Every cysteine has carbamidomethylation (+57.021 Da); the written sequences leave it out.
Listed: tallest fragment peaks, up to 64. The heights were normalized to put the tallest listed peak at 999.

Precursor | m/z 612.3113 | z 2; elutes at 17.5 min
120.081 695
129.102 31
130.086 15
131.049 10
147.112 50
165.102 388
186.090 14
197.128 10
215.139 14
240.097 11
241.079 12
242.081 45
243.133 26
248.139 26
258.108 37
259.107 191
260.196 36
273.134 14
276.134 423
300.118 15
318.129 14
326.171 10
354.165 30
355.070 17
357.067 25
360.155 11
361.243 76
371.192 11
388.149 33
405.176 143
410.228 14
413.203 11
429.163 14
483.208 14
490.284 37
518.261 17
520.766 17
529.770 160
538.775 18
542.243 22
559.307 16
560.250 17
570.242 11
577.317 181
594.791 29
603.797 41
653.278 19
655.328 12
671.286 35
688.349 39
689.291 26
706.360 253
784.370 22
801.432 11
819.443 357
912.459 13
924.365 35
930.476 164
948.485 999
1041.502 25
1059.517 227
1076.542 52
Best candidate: FQELESETLK, probability 99%
Theoretical neutral mass: 1222.6081 Da | Mass error: -0.1 ppm | Organism: Homo sapiens | Observed mass: 1222.608 Da | Stretches of unproven order: none
Labelled peaks: 120.081: imm F, 129.102: y1-H2O+, 130.086: y1-NH3+, 147.112: y1+, 197.128: TL-H2O internal, 215.139: TL internal, 240.097: QE-H2O internal, 243.133: EL internal, 248.139: a2+, 258.108: QE internal, 259.107: b2-NH3+, 260.196: y2+, 276.134: b2+, 300.118: SET-H2O internal, 318.129: SET internal, 361.243: y3+, 371.192: QEL internal, 388.149: b3-NH3+, 405.176: b3+, 410.228: y7++, 490.284: y4+, 518.261: b4+, 529.770: y9-H2O++, 538.775: y9++, 559.307: y5-H2O+, 577.317: y5+, 603.797: prec-NH3++, 688.349: y6-H2O+, 706.360: y6+, 801.432: y7-H2O+, 819.443: y7+, 930.476: y8-H2O+, 948.485: y8+, 1076.542: y9+

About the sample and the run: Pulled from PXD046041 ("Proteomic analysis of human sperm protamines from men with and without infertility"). This one is from Homo sapiens. The digesting enzyme was trypsin. Instrument used: Orbitrap Fusion Lumos.